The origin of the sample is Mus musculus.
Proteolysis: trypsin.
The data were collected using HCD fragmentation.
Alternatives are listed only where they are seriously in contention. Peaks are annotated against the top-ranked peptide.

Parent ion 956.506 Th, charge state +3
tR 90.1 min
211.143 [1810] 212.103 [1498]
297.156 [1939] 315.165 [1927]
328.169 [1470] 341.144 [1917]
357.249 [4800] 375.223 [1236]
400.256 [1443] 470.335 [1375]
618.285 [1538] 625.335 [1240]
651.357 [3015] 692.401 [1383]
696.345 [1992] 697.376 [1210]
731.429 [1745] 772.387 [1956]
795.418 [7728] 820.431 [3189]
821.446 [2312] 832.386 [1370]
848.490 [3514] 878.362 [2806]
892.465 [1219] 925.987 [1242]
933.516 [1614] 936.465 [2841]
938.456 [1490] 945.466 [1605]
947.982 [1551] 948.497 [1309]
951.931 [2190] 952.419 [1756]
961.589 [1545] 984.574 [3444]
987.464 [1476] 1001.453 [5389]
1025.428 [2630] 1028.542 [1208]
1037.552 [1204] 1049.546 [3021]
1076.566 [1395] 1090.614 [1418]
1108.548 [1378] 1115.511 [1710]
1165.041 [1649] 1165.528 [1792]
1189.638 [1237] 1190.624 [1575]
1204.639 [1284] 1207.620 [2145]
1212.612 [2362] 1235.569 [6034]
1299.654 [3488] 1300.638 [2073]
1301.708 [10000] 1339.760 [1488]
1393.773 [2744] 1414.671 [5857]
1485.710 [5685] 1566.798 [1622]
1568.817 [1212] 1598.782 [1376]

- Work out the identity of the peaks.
  internal EPN 341.144
y3 357.249
y4 470.335
y11^2 651.357
b6 696.345
b7 795.418
y7 848.490
b8 892.465
b17-NH3^2 945.466
y18-NH3^2 1028.542
b10 1076.566
y9 1090.614
b11 1189.638
y10 1204.639
y11 1301.708
b14 1566.798

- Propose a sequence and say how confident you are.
  IANLM(ox)HVPPSLFTEPNEISQYLPIK, probability 99%

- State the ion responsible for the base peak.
  mz=1301.708; ion=y11; description=the last 11 residues (PNEISQYLPIK), charge 1+

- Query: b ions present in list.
  b6, b7, b8, b10, b11 and b14.

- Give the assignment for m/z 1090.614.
  m/z 1090.614, ion y9, the last 9 residues (EISQYLPIK), charge 1+.